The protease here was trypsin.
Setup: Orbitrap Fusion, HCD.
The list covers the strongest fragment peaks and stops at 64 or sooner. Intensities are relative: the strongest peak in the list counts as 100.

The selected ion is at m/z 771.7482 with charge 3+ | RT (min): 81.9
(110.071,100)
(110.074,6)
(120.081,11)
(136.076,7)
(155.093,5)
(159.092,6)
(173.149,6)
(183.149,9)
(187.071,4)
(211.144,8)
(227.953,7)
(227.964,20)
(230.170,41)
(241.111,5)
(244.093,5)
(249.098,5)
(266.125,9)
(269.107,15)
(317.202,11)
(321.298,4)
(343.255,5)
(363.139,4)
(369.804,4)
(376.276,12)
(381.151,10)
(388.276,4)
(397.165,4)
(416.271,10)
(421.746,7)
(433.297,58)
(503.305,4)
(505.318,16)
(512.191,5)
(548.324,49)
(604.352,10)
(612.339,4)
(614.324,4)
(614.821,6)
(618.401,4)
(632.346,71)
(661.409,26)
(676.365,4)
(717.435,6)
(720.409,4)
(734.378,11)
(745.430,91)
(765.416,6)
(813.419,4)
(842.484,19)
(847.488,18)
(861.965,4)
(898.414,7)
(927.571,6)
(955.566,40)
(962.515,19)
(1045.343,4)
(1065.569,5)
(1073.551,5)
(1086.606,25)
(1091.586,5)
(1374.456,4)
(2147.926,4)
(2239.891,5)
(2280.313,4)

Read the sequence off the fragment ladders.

The precursor is at m/z 771.7482, its charge is 3+, and its neutral mass is 2312.223 Da.

The y series goes from the C-terminus, and its starting value is water plus a proton (19.018):
y1 376.276: +357.258 = K(+229.16)
y2 433.297: +57.021 = G
y3 548.324: +115.027 = maybe D
y4 661.409: +113.085 = L/I
y5 847.488: +186.079 = W
y6 962.515: +115.027 = D
Difference between MH+ and the last y ion: 1350.72 = an unread stretch

Reading the b ions from the N-terminus, with a proton (1.007) as the start:
b1 317.202: +316.195 = S with the terminal +229.16
b2 416.271: +99.069 = V
b3 503.305: +87.034 = S
b4 632.346: +129.041 = E
b5 745.430: +113.084 = L/I
b6 842.484: +97.054 = P
b7 955.566: +113.082 = L/I
b8 1086.606: +131.040 = M

b 1086.606 plus y 962.515 differs from the neutral mass plus two protons by 265.12 = possibly H + Q

So far the sequence reads (+229.16)-SVSELPLM[265.12]DWL[115.027]GK(+229.16), with masses in place of the unread parts. Read L as L or I.

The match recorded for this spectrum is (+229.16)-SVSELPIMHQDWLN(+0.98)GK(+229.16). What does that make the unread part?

HQ weighs 265.117, for the gap of 265.12.
N(+0.98) weighs 115.027, for the gap of 115.027.
Whole peptide: calculated 2312.224 Da, measured 2312.223.

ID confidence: very high, 99%
Peak annotations: 110.071 [imm(H)] | 745.430 [b5] | 632.346 [b4] | 433.297 [y2] | 548.324 [y3] | 230.170 [tag ion] | 955.566 [b7] | 661.409 [y4] | 1086.606 [b8] | 962.515 [y6] | 842.484 [b6] | 847.488 [y5] | 269.107 [internal-MH] | 376.276 [y1] | 317.202 [b1] | 604.352 [a4] | 381.151 [internal-HQD] | 416.271 [b2] | 266.125 [internal-HQ] | 183.149 [internal-LP-CO] | 211.144 [internal-LP] | 717.435 [a5] | 159.092 [imm(W)] | 927.571 [a7] | 512.191 [internal-MHQD] | 241.111 [internal-MH-CO] | 1073.551 [y7-NH3] | 244.093 [internal-QD] | 397.165 [internal-MHQ] | 612.339 [b9++] | 676.365 [b10++] | 503.305 [b3] | 388.276 [a2] | 614.324 [y8++]